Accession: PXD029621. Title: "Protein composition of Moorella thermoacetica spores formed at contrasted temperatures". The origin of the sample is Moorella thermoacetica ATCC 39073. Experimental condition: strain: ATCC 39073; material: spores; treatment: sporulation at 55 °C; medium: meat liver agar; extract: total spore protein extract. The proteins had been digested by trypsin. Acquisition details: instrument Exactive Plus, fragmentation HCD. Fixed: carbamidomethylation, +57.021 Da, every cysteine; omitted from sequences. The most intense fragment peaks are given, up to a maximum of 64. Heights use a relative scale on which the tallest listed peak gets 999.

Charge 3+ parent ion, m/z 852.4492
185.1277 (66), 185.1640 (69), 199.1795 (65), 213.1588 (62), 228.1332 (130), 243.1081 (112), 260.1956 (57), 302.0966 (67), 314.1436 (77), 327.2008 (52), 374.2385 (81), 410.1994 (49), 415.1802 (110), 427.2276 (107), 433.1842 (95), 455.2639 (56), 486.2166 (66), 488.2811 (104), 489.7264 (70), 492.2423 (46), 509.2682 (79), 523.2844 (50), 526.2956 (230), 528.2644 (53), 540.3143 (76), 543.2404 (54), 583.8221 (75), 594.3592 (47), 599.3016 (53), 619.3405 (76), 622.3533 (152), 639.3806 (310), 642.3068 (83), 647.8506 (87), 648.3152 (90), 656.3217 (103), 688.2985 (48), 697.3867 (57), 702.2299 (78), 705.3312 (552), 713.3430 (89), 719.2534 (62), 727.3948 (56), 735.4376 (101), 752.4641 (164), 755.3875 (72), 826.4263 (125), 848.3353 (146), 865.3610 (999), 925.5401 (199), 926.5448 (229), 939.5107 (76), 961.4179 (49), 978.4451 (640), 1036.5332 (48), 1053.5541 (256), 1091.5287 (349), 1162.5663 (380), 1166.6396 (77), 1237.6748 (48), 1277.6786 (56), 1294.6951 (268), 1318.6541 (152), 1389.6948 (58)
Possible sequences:
1) VLNQAILDGELAGVALICGCNNLK | 99%
Mods: only the fixed ones
Molecular formula: C109H187N31O35S2
Monoisotopic mass: 2554.3247 Da
Precursor mass error: +0.4 ppm
Bonds covered: 19 of 23
Protein match: Carbon monoxide dehydrogenase/acetyl-CoA synthase subunit beta (P27989)
Protein positions: 451-474
Organism: Moorella thermoacetica
Observed mass: 2554.326 Da
Order taken from the database: V1-L2, D8-E10, L23-K24
Ion assignments:
m/z 865.3610: y7
m/z 978.4451: y8
m/z 705.3312: y6
m/z 1162.5663: y10
m/z 1091.5287: y9
m/z 639.3806: b6
m/z 1294.6951: b13
m/z 1053.5541: b10
m/z 526.2956: b5
m/z 752.4641: b7
m/z 622.3533: b6-NH3
m/z 1318.6541: y12
m/z 848.3353: y7-NH3
m/z 228.1332: internal-LN
m/z 243.1081: internal-NQ
m/z 415.1802: internal-LDGE
m/z 427.2276: internal-LNQA
m/z 488.2811: y4
m/z 735.4376: b7-NH3
m/z 433.1842: y7++
m/z 648.3152: y5
m/z 374.2385: y3
m/z 509.2682: b5-NH3
m/z 1166.6396: b11
m/z 314.1436: internal-NQA
m/z 489.7264: y8++
m/z 185.1640: a2
m/z 302.0966: internal-DGE
m/z 185.1277: internal-AI
m/z 213.1588: b2
m/z 1389.6948: y13
m/z 260.1956: y2
m/z 455.2639: b4
m/z 1277.6786: b13-NH3
m/z 327.2008: b3
m/z 961.4179: y8-NH3
m/z 1036.5332: b10-NH3
m/z 1237.6748: b12